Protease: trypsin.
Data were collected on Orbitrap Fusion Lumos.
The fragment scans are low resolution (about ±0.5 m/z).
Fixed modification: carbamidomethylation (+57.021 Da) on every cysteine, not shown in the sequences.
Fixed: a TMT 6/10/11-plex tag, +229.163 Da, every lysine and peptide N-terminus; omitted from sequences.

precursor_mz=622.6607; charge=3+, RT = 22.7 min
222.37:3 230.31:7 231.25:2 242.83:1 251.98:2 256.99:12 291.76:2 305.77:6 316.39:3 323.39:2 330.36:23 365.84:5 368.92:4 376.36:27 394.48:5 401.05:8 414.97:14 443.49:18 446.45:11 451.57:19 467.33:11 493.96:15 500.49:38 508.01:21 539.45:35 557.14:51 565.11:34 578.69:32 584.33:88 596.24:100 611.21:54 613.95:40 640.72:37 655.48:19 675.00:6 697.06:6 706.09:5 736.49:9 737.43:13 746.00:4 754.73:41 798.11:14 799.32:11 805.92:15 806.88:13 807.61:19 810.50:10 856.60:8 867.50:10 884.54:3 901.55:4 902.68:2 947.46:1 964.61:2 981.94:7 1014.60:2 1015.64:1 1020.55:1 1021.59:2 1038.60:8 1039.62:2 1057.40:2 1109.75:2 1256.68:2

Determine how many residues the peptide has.
12 residues.

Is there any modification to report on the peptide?
Yes. To be listed: phosphorylation on S3.

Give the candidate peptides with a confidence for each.
GRS[Phospho]FAGNLNTYK
Confidence: 0.99

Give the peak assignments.
222.37  b2²⁺
256.99  b3-H3PO4²⁺
305.77  b3²⁺
330.36  b4-H3PO4²⁺
365.84  b5-H3PO4²⁺
376.36  y1
394.48  b6-H3PO4²⁺
414.97  b5²⁺
443.49  b2 or b6²⁺
451.57  b7-H3PO4²⁺
500.49  b7²⁺
508.01  b8-H3PO4²⁺
539.45  y2
557.14  b8²⁺
565.11  b9-H3PO4²⁺
613.95  b9²⁺
640.72  y3
655.48  b10-H2O²⁺
697.06  b11-H3PO4²⁺
736.49  y4-H2O
746.00  b11²⁺
754.73  y4
810.50  b5-H2O
867.50  y5 or b6-H2O
901.55  b7-H3PO4
902.68  b7-H3PO4+i
981.94  y6
1014.60  b8-H3PO4
1015.64  b8-H3PO4+i
1038.60  y7
1039.62  y7+i
1109.75  y8
1256.68  y9

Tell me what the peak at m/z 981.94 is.
The annotation at m/z 981.94 is y6, which stands for the last 6 residues (NLNTYK), charge 1+.

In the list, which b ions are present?
b2, b3, b5, b7, b8, b9 and b11.